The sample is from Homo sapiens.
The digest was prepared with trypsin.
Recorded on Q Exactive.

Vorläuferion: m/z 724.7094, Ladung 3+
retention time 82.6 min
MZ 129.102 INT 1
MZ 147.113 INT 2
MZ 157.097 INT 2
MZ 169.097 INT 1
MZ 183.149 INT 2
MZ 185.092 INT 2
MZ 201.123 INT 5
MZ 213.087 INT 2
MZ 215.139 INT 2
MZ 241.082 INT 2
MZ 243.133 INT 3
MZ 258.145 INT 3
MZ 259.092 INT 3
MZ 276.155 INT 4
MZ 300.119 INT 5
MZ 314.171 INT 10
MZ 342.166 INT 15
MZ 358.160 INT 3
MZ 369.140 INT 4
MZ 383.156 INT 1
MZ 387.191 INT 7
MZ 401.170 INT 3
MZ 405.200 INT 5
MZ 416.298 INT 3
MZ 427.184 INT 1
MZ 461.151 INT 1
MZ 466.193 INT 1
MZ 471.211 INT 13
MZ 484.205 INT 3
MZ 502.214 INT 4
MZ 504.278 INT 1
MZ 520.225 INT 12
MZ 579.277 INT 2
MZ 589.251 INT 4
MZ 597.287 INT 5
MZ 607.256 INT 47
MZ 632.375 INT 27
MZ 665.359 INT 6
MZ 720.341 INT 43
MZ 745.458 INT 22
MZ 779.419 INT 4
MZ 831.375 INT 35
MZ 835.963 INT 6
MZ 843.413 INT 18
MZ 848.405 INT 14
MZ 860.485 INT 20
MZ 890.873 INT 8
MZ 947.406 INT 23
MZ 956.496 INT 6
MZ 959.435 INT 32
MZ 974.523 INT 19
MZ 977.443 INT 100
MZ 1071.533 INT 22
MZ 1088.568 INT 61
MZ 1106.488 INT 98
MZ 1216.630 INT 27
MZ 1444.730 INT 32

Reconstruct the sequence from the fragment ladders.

The precursor sits at m/z 724.7094 with charge 3+, so the neutral mass is 2171.106 Da.

Starting from water plus a proton (19.018), the y series reads from the C-terminus:
y1 147.113: +128.095 = K
y3 416.298: +269.185 = tentatively L/I + R, order unknown
y5 632.375: +216.077 = tentatively D + T, or E + S, order unknown
y6 745.458: +113.083 = L/I
y7 860.485: +115.027 = D
y8 974.523: +114.038 = N
y9 1088.568: +114.045 = N
y10 1216.630: +128.062 = Q
y12 1444.730: +228.100 = tentatively D + L/I, or E + V, or M + P, or N + N, order unknown
Subtracting the last y ion from MH+: 727.38 = a stretch of undetermined residues

b ions read from the N-terminal end; the starting point is a proton (1.007):
b2 185.092: +184.085 = tentatively P + S, order unknown
b3 300.119: +115.027 = D
b4 401.170: +101.051 = T
b5 502.214: +101.044 = T
b? 843.413: +341.199 = a stretch of undetermined residues
b? 956.496: +113.083 = L/I

Across the two ladders, b 502.214 to the complement of y 1444.730: 226.18 = perhaps L/I + L/I
Across the two ladders, b 843.413 to the complement of y 1444.730: 115.02 = D

Partial sequence: <184.085>DTT<226.18>DLQNNDL<216.077><269.185>K. L stands for leucine or isoleucine, which have the same mass.

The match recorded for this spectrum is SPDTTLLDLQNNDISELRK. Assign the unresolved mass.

SP accounts for the 184.085 gap (calc. 184.085).
LL accounts for the 226.18 gap (calc. 226.168).
SE accounts for the 216.077 gap (calc. 216.075).
LR accounts for the 269.185 gap (calc. 269.185).
Peptide mass: 2171.107 Da (calculated).

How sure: 0.99
Peak labels: 147.113 y1; 416.298 y3; 632.375 y5; 745.458 y6; 860.485 y7; 974.523 y8; 1088.568 y9; 1216.630 y10; 665.359 y11++; 1444.730 y12; 779.419 y13++; 835.963 y14++; 185.092 b2; 300.119 b3; 401.170 b4; 502.214 b5; 843.413 b8; 956.496 b9; 129.102 y1-H2O; 1071.533 y9-NH3; 383.156 b4-H2O; 484.205 b5-H2O; 597.287 b6-H2O; 157.097 a2